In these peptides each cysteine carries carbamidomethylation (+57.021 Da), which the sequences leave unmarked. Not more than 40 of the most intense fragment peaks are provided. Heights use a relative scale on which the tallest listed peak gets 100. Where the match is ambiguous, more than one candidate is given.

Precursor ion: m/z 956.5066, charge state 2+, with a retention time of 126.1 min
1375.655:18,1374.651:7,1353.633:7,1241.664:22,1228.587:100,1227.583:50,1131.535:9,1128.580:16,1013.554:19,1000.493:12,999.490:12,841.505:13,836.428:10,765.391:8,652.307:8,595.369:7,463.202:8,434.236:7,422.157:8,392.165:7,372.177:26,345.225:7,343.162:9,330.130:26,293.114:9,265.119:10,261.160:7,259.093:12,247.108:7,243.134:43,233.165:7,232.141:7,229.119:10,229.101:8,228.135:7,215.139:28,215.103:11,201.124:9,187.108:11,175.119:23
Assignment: DVDLNILDGDFVHIIGR selected as M+1
How sure: 90%
Competing matches: none found
Chemical formula: C85H135N23O27
Calculated monoisotopic mass: 1909.9898 Da
Share of listed intensity explained: 27%
Bond coverage: 10 of 16
Order taken from the database: D1-V2, L4-I6, G9-D10, F11-V12, H13-I14
What each peak is:
175.119  y1
187.108  a2
215.103  b2
232.141  y2
330.130  b3
343.162  int(DLN)
345.225  y3
595.369  y5
841.505  y7
1013.554  y9
1128.580  y10
1241.664  y11
Likely co-fragmented peptide: LEEYFPMYALFQSDR (2+, m/z 954.95): b2 243.134, b3 372.177, y5 652.307, y6 765.391, y7 836.428, y8 999.490, y10 1227.583, y11 1374.651

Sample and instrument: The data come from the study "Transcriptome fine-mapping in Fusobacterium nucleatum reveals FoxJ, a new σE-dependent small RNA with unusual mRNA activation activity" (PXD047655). The sample was obtained from Fusobacterium nucleatum subsp. nucleatum ATCC 23726. The study maps transcript 5' and 3' ends in Fusobacterium nucleatum and characterises FoxJ, a sigma E-dependent small RNA. Proteomics compared cells overexpressing FoxJ from a plasmid with empty-plasmid controls, by analysis of an excised SDS gel band and by label-free total proteome analysis. The protease used was trypsin. Instrument: Orbitrap Fusion (fragmentation by HCD).